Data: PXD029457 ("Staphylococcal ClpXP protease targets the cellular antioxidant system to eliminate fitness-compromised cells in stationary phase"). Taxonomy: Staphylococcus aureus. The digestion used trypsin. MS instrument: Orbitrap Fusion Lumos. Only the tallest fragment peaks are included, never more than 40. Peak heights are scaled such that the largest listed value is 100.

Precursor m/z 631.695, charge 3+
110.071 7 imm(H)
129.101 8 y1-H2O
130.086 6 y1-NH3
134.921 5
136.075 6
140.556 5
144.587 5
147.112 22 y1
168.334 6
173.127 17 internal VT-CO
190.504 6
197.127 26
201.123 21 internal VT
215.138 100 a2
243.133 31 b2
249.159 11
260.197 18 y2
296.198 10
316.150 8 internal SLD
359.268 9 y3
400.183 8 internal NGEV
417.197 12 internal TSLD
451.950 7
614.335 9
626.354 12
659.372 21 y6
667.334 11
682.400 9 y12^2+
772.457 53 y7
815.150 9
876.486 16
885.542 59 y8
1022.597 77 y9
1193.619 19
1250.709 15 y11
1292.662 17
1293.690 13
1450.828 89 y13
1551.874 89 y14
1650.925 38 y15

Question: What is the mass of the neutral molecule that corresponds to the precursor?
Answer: The expression (m/z − 1.00728) × 3 evaluates to 1892.063 Da.

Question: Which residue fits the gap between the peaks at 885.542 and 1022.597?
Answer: It works out to 137.055, which fits histidine (H) (residue mass 137.059).

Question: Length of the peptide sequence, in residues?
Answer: Number of residues: 17.

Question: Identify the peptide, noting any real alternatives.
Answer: EIVTSLDLHLINGEVIK (0.99)

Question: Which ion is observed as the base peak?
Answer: The peak at m/z 215.138 is assigned to a2, which represents the first 2 residues (EI), charge 1+, minus CO.

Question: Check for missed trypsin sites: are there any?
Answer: Count: 0.